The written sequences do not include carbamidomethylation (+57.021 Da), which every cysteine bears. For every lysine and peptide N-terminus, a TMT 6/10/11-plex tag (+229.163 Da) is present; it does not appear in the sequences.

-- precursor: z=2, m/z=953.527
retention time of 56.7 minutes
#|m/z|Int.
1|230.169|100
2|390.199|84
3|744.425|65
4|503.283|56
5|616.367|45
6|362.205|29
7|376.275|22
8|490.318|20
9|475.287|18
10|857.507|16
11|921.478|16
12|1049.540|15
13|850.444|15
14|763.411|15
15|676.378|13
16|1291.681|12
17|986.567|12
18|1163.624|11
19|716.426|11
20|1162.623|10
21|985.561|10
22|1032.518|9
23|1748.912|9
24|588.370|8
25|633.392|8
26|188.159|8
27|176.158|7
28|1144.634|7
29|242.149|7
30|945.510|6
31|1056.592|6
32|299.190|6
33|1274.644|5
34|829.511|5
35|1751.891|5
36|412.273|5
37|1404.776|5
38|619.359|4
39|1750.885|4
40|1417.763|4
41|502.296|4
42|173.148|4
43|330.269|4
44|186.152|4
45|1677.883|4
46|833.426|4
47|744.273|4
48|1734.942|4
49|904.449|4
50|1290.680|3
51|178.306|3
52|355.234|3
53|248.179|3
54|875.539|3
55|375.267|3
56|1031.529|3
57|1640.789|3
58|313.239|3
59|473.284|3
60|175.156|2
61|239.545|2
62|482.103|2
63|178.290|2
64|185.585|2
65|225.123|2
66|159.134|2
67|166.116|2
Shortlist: {"CLLQIQASSGENK": "99%"}
Formula: C75[13C]8H142N20[15N]2O26S; Species: Mus musculus; Precursor neutral mass: 1905.039 Da
Explained peaks:
230.169 tag ion
242.149 internal LQ
355.234 internal LLQ
362.205 a1
376.275 y1
390.199 b1
475.287 a2
490.318 y2
503.283 b2
588.370 a3
616.367 b3
619.359 y3
676.378 y4
716.426 a4
744.425 b4
763.411 y5
829.511 a5
850.444 y6
857.507 b5
904.449 y7-17
921.478 y7
985.561 b6
986.567 b6+i
1031.529 y8-18
1032.518 y8-17
1049.540 y8
1162.623 y9
1163.624 y9+i
1290.680 y10

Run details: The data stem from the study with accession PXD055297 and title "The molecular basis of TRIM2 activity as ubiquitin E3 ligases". Species in the dataset: Homo sapiens and Mus musculus. Sample conditions: method: TMT isobaric labelling, high pH reversed-phase fractionation, nanoLC-MS/MS DDA; fraction: fraction 3. The digestion used trypsin. Acquired with HCD fragmentation.